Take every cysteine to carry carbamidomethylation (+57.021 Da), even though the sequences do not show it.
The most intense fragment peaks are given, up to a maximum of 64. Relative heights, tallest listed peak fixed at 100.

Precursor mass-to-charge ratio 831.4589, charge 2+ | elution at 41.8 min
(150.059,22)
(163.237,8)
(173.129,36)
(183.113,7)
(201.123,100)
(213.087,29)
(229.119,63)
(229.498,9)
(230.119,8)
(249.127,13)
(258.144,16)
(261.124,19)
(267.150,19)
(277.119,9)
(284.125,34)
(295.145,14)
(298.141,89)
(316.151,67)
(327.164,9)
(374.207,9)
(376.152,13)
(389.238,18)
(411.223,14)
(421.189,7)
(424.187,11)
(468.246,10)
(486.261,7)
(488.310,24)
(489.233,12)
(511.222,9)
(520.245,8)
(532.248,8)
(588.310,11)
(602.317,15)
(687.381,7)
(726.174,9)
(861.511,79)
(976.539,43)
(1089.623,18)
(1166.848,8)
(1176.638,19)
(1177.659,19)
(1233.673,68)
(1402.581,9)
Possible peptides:
1. DLSIGSIDPYIVELK: very high
Formula: C76H124N16O25; Explained intensity: 70%; Backbone bonds with an ion: 9 of 14; Residues whose order the peaks leave open: D1-L2, P9-I11, E13-K15
Identified fragments:
389.238 y3+
488.310 y4+
861.511 y7+
976.539 y8+
1089.623 y9+
1233.673 y11+
229.119 b2+
316.151 b3+
486.261 b5+
298.141 b3-H2O+
411.223 b4-H2O+
468.246 b5-H2O+
201.123 a2+
213.087 internal DP
258.144 internal SIG
261.124 internal PY
374.207 internal PYI
376.152 internal DPY
489.233 internal IDPY
602.317 internal PYIVE
230.119 b2+ 13C

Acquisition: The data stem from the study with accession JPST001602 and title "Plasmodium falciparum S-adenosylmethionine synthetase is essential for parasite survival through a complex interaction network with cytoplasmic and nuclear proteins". Sample conditions: organism: Plasmodium falciparum; strain: NF54; extract: streptavidin pull-down of biotinylated proteins; method: nanoLC-MS/MS Orbitrap Exploris 480 DDA positive mode. Peptides were generated by digestion with trypsin. Peptides were fragmented with HCD.